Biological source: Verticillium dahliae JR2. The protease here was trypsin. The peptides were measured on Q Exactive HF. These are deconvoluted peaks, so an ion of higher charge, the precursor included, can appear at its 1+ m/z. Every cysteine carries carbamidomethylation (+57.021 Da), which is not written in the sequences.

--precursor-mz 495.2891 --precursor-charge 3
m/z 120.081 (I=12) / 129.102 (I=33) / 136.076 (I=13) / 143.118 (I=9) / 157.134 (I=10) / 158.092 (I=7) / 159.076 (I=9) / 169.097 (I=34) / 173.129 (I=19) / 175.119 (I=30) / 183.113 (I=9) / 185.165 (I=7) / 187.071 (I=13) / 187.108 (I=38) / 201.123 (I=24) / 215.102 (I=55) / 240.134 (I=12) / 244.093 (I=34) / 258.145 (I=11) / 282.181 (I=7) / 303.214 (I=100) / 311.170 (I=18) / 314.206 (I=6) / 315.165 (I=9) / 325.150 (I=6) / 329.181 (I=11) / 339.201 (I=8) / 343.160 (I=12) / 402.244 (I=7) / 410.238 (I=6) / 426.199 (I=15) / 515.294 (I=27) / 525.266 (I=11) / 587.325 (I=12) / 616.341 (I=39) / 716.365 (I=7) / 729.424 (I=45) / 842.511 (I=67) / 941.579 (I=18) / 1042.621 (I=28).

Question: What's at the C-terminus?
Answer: Arginine [R].

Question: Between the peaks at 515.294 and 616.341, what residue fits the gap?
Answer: The gap equals 101.047 and corresponds to threonine (T), which has a residue mass of 101.048.

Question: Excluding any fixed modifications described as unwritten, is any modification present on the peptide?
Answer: No, none.

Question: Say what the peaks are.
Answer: 175.119 y1 +R, 303.214 y2 +K, 515.294 y4 +PD, 616.341 y5 +T, 729.424 y6 +L, 842.511 y7 +L, 941.579 y8 +V, 1042.621 y9 +T, 215.102 b2 +VD, 343.160 b4 +AG, 158.092 y1-NH3, 325.150 b4-H2O, 525.266 b6-H2O, 187.108 a2, 258.145 a3, 315.165 a4, 159.076 int(DA-CO), 173.129 int(VT-CO), 183.113 int(VT-H2O), 187.071 int(DA), 201.123 int(VT), 244.093 int(DAG), 314.206 int(TVL), 329.181 int(AGVT)

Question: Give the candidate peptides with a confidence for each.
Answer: VDAGVTVLLTPDKR [very high]